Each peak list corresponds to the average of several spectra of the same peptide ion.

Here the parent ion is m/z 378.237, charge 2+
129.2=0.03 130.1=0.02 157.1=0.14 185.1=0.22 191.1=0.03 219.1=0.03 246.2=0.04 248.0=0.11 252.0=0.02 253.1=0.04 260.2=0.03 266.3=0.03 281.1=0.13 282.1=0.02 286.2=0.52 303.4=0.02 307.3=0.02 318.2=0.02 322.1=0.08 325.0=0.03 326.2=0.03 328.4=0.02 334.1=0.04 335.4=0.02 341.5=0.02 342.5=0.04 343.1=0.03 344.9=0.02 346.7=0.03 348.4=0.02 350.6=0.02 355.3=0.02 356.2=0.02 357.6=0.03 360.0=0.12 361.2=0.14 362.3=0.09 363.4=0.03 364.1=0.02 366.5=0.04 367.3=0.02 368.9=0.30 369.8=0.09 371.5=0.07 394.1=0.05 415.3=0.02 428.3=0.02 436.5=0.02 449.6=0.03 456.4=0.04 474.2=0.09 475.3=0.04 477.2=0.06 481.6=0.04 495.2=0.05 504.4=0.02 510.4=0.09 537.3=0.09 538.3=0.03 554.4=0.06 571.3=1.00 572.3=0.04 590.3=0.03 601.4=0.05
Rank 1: AIPLDVK - almost certain, 98%
Modifications: none; Calculated monoisotopic mass: 754.4589 Da; Explained intensity: 55%; Cleavages seen: 4 of 6; Order not fixed by the main ion series: A1-I2, V6-K7
Fragment ions: 571.3: y5 | 286.2: y5^2 | 368.9: precursor-H2O^2 | 185.1: b2 | 157.1: a2 | 361.2: y3 | 474.2: y4 | 510.4: b5 | 572.3: y5+i | 246.2: y2 | 475.3: y4+i

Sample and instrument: This one is from Schizosaccharomyces pombe. Method used for fragmentation: CID. Low-resolution MS/MS; allow 0.5 m/z on fragment masses.